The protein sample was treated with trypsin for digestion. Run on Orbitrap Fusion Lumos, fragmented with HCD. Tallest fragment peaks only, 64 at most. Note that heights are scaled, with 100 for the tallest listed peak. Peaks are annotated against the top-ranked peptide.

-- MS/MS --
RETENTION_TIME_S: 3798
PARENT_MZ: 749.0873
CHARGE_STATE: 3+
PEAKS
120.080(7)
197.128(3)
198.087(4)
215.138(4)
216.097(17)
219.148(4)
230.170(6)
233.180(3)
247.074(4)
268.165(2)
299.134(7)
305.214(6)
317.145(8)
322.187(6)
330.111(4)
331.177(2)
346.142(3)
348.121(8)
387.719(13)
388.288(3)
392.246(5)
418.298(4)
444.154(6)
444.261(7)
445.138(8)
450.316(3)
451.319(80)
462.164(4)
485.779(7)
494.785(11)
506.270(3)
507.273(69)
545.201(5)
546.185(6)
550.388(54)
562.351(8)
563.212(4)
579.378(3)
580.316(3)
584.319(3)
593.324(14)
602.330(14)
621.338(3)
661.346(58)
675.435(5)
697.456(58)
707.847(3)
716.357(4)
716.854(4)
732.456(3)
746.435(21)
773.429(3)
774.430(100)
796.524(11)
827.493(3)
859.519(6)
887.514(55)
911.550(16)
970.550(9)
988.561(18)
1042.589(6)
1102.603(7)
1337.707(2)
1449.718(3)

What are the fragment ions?
y1 +K(tmtpro) at 451.319, y2 +V at 550.388, y3 +F at 697.456, y4 +V at 796.524, y5 +D at 911.550, y6 +M at 1042.589, b1 +(tmtpro)-S at 392.246, b2 +D at 507.273, b4 +PG at 661.346, b5 +L at 774.430, b6 +L at 887.514, b7 +T at 988.561, b8 +N at 1102.603, b11 +TMD at 1449.718, b7-H2O at 970.550, a5 at 746.435, a6 at 859.519, internal-LT-H2O at 197.128, internal-TN-H2O at 198.087, internal-LT at 215.138, internal-TN at 216.097, internal-MD at 247.074, internal-PGL at 268.165, internal-TNT-H2O at 299.134, internal-TNT at 317.145, internal-TMD-H2O at 330.111, internal-MDV at 346.142, internal-TMD at 348.121, internal-NTMD at 462.164, immonium F at 120.080, cleaved tag at 305.214

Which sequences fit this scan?
(tmtpro)-SDPGLLTNTMDVFVK(tmtpro)
Chance of being right: 90%

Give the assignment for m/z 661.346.
m/z: 661.346 | Ion: b4 | Description: the first 4 residues (SDPG), charge 1+

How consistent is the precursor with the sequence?
Since the calculated m/z is 749.0846, the error works out to +3.5 ppm.

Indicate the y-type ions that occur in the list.
y1, y2, y3, y4, y5 and y6.

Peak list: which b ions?
b1, b2, b4, b5, b6, b7, b8 and b11.